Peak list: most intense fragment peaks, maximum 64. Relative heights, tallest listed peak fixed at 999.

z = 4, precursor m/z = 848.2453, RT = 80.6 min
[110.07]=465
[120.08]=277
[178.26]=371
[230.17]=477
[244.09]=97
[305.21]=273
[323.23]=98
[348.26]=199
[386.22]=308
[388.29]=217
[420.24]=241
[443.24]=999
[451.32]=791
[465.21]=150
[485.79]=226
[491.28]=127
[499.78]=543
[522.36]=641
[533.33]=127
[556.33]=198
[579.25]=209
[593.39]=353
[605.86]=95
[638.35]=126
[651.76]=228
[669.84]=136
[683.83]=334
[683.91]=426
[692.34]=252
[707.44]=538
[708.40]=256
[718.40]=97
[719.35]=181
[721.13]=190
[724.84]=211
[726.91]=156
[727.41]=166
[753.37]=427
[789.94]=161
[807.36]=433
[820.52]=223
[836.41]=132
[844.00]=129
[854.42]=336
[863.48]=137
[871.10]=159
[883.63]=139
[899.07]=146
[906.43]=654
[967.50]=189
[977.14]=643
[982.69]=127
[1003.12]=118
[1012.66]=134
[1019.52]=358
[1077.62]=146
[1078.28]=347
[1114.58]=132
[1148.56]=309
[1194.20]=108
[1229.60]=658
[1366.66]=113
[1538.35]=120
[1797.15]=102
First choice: [TMTpro]-DAFDTLFDHAPDK[TMTpro]LNVVK[TMTpro]K[TMTpro]
Estimated confidence: very strong, 99%
Molecular formula: C131[13C]28H253N29[15N]8O42 | Calculated mass: 3388.9501 Da | Precursor error: +0.6 ppm | Explained intensity: 36% | Bond coverage: 13 of 18 | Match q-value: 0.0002 | From protein: Alpha-parvin (Parva, Q9EPC1) | Location: 248-266 | Taxon: Mus musculus | Observed mass: 3388.952 Da
Annotated peaks: {"Imm-H": 110.07, "Imm-F": 120.08, "intact tag": 305.21, "b1": 420.24, "y1": 451.32, "b2": 491.28, "b3": 638.35, "y9^3": 651.76, "b9^2": 683.83, "b10^2": 719.35, "y11^3": 721.13, "b4": 753.37, "b5-H2O": 836.41, "p-NH3^4": 844.00, "b5": 854.42, "y7^2": 871.10, "y2": 883.63, "y9^2": 977.14, "y3": 982.69, "y10^2": 1012.66, "b7": 1114.58, "b8": 1229.60, "b9": 1366.66}

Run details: Taxonomy: Mus musculus. Sample conditions: material: heart. Protein digestion was performed with trypsin. Note that the data were acquired on Orbitrap Fusion Lumos with HCD fragmentation.